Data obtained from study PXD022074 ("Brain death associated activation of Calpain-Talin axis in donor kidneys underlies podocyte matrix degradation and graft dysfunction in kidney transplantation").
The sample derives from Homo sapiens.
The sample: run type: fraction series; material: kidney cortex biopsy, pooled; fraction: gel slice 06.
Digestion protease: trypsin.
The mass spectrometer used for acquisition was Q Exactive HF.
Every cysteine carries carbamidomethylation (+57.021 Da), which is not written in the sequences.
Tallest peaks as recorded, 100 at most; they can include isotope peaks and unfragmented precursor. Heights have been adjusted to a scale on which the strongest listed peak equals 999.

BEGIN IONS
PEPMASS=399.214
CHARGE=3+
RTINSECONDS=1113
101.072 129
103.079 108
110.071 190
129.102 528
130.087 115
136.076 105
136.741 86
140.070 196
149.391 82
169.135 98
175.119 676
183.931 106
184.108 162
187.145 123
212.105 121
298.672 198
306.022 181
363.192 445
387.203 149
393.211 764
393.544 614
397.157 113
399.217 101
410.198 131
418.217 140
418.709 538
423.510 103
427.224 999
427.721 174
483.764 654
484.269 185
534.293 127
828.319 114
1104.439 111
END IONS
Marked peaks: a1 (101.072), immonium H (110.071), y1 (175.119), b2-H2O (212.105), y4++ (298.672), y5++ (363.192), precursor-H2O+++ (393.211), precursor-H2O+++ 13C (393.544), precursor+++ (399.217), y6-H2O++ (418.217), y6-NH3++ (418.709), y6++ (427.224), y7++ (483.764), y7++ 13C (484.269), y8++ (534.293)
Plausible peptides:
1) QTLQEQHRR (0.99)
Formula: C48H82N20O16
Calculated monoisotopic mass: 1194.6218 Da
Explained intensity: 68%
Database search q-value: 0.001
Neutral mass: 1194.620 Da
Order taken from the database: Q6-R8